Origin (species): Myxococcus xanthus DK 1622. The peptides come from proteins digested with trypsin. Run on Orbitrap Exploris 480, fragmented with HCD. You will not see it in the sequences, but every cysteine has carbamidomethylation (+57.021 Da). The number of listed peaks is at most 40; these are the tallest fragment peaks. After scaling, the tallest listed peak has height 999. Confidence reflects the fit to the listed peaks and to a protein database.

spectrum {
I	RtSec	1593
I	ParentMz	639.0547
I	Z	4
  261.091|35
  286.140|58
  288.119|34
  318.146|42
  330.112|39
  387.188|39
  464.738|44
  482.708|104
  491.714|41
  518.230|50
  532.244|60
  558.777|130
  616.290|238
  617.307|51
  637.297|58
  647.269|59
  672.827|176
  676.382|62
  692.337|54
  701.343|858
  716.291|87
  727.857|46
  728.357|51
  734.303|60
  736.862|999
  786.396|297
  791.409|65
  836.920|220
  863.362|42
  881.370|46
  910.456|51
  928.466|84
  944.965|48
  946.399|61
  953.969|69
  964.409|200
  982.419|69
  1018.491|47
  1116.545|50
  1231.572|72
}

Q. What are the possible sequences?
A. {"VADTMESFTVAGIDSTHDEMLRK": "99%"}

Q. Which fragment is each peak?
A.
736.862 y13^2
701.343 y12^2
786.396 y14^2
616.290 y10^2
836.920 y15^2
964.409 b9-18
672.827 y11^2
558.777 y9^2
716.291 b7-18
928.466 y7
1231.572 y10
953.969 y17^2
982.419 b9
791.409 y6
676.382 y5
734.303 b7
647.269 b6
286.140 b3
692.337 y12-18^2
910.456 y16^2
728.357 y13-18^2 M+1
518.230 b5
1116.545 y9
944.965 y17-18^2
1018.491 y18^2
881.370 b8
727.857 y13-18^2
464.738 y7^2
863.362 b8-18
387.188 b4
261.091 internal ME
288.119 internal ADT

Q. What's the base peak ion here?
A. The identity of the m/z 736.862 peak is y13^2: the last 13 residues (AGIDSTHDEMLRK), charge 2+.

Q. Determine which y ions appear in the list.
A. y5, y6, y7, y9, y10, y11, y12, y13, y14, y15, y16, y17 and y18.

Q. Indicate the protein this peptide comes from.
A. PspA/IM30 family protein (MXAN_5703, Q1D0I2), residues 150 to 172.

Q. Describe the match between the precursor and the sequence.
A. Referenced to the computed m/z of 639.0544, the error is +0.4 ppm.